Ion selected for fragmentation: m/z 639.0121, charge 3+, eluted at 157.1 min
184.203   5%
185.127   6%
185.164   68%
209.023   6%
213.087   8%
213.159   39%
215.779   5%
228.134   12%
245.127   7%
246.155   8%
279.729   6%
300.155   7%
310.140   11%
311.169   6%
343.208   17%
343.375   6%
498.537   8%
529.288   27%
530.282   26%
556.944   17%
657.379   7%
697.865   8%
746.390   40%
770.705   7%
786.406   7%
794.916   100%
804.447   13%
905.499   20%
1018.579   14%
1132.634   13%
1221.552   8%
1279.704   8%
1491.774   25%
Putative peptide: VINPPDFNITFKWPAR [very high, 99%]
Error: -0.4 ppm
Share of listed intensity explained: 83%
Cleavages seen: 13 of 15
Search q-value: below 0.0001
Source protein: DUF4292 domain-containing protein (CT1212, Q8KD43)
Protein's organism: Chlorobaculum tepidum
Measured neutral mass: 1914.014 Da
Peak annotations:
- 794.92: y13²⁺
- 185.16: a2
- 746.39: y12²⁺
- 213.16: b2
- 529.29: y4
- 530.28: y13³⁺
- 1491.77: y12
- 905.50: y7
- 343.21: y3
- 1018.58: y8
- 804.45: y6
- 1132.63: y9
- 228.13: int IN
- 310.14: int PPD
- 697.87: y11²⁺
- 246.16: y2
- 213.09: int PD
- 1279.70: y10
- 657.38: y5
- 786.41: y13-NH3²⁺

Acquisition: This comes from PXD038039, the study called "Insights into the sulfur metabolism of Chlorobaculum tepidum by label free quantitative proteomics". Species of origin: Chlorobaculum tepidum TLS. Recorded for this sample: material: whole cell lysate; time: 40 hours post incubation. The digest was prepared with trypsin. The data were collected using HCD fragmentation.